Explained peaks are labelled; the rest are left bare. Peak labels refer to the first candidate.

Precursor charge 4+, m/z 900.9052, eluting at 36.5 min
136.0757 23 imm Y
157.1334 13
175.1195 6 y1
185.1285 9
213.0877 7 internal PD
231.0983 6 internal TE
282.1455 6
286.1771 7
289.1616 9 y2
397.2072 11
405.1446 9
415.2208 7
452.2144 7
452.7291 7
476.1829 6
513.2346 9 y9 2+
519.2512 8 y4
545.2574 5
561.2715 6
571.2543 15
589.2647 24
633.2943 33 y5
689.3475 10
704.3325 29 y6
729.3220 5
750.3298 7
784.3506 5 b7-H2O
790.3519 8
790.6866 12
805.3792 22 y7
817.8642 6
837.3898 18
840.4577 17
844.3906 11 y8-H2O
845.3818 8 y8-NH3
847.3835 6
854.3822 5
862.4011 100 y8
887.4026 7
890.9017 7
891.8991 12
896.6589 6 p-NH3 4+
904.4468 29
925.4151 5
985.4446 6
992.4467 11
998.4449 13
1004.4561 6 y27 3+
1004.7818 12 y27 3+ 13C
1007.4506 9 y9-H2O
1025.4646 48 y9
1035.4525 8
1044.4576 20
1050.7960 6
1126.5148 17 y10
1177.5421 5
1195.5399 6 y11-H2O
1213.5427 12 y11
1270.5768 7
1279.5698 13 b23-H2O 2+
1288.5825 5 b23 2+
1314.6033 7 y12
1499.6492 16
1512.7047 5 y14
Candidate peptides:
  (me2)-ALTEM(ox)PDYQAADERPNNQPTTSTYGTANTENR, outside chance
Measured neutral mass: 3599.592 Da

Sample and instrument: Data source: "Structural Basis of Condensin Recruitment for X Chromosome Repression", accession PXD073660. The sample was taken from Caenorhabditis elegans. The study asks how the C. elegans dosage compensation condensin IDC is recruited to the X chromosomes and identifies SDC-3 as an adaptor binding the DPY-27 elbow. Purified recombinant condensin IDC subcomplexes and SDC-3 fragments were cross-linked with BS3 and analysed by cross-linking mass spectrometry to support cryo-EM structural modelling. Sample conditions: treatment: BS3 cross-linking; dose: 0.5 mM BS3; extract: in-gel trypsin digest of cross-linked bands. The peptides result from digestion with trypsin. Acquired on Orbitrap Ascend.